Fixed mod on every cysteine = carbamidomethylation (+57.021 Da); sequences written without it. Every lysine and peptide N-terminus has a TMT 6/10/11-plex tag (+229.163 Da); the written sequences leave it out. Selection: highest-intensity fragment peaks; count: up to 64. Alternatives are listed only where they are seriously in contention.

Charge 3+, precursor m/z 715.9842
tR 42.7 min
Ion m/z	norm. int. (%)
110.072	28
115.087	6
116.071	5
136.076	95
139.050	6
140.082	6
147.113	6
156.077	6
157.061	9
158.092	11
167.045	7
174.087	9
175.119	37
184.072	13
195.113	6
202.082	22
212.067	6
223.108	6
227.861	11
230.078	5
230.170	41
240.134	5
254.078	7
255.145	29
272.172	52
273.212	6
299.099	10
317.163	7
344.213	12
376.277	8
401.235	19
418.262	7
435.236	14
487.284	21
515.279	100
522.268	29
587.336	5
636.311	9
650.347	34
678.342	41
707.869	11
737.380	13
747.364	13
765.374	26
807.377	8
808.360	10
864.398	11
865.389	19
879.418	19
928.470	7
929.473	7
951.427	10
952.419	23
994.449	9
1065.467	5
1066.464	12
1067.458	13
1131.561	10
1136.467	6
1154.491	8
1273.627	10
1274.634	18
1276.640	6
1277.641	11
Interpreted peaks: 175.119 -> y1 +R; 272.172 -> y2 +P; 435.236 -> y3 +Y; 522.268 -> y4 +S; 636.311 -> y5 +N; 808.360 -> y7 +GN[Deamidated]; 865.389 -> y8 +G; 952.419 -> y9 +S; 1066.464 -> y10 +N; 344.213 -> b2 +GG; 401.235 -> b3 +G; 515.279 -> b4 +N; 678.342 -> b5 +Y; 765.374 -> b6 +S; 879.418 -> b7 +N; 158.092 -> y1-NH3; 255.145 -> y2-NH3; 1136.467 -> y11-NH3; 747.364 -> b6-H2O; 487.284 -> a4; 650.347 -> a5; 737.380 -> a6; 174.087 -> internal SN-CO; 184.072 -> internal SN-H2O; 202.082 -> internal SN; 230.078 -> internal N[Deamidated]N; 136.076 -> imm. Y; 230.170 -> intact tag; 1067.458 -> y10 13C
Peptide: GGGNYSNNSNSGGN[Deamidated]NSYPR (very low); alternatively GGGNYSNN[Deamidated]SNSGGNNSYPR (very low); alternatively GGGNYSNNSN[Deamidated]SGGNNSYPR (very low)
Localization is not certain.
Protein match: LD23647p (Dmel\CG5787, Q9VK59)
Precursor neutral mass: 2144.931 Da

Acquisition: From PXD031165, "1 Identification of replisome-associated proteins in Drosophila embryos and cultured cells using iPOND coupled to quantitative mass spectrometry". Sample: Drosophila melanogaster. Conditions of this sample: extract: iPOND streptavidin pull-down of EdU-labelled nascent chromatin; multiplexed conditions: EdU pulse and thymidine chase replicates. Protease for the digest: trypsin. Fragmentation used: HCD.